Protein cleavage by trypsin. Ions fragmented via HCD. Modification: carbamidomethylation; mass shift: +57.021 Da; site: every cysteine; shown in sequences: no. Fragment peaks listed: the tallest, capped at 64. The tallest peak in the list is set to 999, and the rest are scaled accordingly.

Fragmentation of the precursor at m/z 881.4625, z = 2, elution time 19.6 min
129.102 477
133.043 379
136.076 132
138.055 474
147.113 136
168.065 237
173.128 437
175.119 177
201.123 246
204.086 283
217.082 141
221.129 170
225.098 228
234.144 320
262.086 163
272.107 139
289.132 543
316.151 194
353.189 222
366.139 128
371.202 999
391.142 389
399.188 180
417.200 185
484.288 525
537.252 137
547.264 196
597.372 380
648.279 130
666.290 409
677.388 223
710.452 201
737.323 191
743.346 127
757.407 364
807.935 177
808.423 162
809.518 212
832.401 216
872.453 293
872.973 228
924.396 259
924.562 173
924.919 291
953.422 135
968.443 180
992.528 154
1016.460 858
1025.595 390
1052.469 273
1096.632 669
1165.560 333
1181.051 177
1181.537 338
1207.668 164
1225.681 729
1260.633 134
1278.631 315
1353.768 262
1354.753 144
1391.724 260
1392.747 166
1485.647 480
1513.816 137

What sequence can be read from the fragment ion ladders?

Neutral precursor mass: 1760.910 Da, from m/z 881.4625 at charge 2+.

For the y series, read from the C-terminus and start from water plus a proton (19.018):
y1 147.113: +128.095 = K
y2 234.144: +87.031 = S
y3 371.202: +137.058 = H
y4 484.288: +113.086 = L/I
y5 597.372: +113.084 = L/I
y6 710.452: +113.080 = L/I
y7 809.518: +99.066 = V
y8 924.562: +115.044 = D
y9 1025.595: +101.033 = T
y10 1096.632: +71.037 = A
y11 1225.681: +129.049 = E
y12 1353.768: +128.087 = K
y13 1513.816: +160.048 = C(+57.02)
Delta mass, final y ion to intact peptide (MH+): 248.10 = a gap that may be F + T, or M(+15.99) + T (this step gives no order)

b ladder from the N-terminus, baseline proton = 1.007:
b 537.252: +536.245 = a stretch that the mass alone does not identify
b 666.290: +129.038 = E
b 737.323: +71.033 = A
b 1052.469: +315.146 = a stretch that the mass alone does not identify
b 1165.560: +113.091 = L/I
b 1278.631: +113.071 = L/I
b 1391.724: +113.093 = L/I
MH+ - H2O - last b ion: 352.18 = a stretch that the mass alone does not identify

So far the sequence reads <gap 248.10>CKEATDVLLLHSK, with masses in place of the unread parts. Read L as L or I.

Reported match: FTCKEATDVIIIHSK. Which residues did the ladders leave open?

248.10 Da is FT, whose residues add up to 248.116.
Calculated mass 1760.913 Da; observed 1760.910 Da.

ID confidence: 99%
What each peak is:
* 129.102 = y1-H2O
* 133.043 = immonium C(cam)
* 147.113 = y1
* 217.082 = int. TD
* 221.129 = a2
* 225.098 = int. HS
* 234.144 = y2
* 262.086 = int. TC
* 289.132 = int. CK
* 316.151 = int. TDV
* 353.189 = y3-H2O
* 371.202 = y3
* 391.142 = b3-H2O
* 484.288 = y4
* 537.252 = b4
* 597.372 = y5
* 648.279 = b5-H2O
* 666.290 = b5
* 677.388 = y12 2+
* 710.452 = y6
* 737.323 = b6
* 757.407 = y13 2+
* 807.935 = y14 2+
* 808.423 = b14 2+
* 809.518 = y7
* 872.453 = parent-H2O 2+
* 924.562 = y8
* 953.422 = b8
* 1025.595 = y9
* 1052.469 = b9
* 1096.632 = y10
* 1165.560 = b10
* 1207.668 = y11-H2O
* 1225.681 = y11
* 1260.633 = b11-H2O
* 1278.631 = b11
* 1353.768 = y12
* 1391.724 = b12
* 1513.816 = y13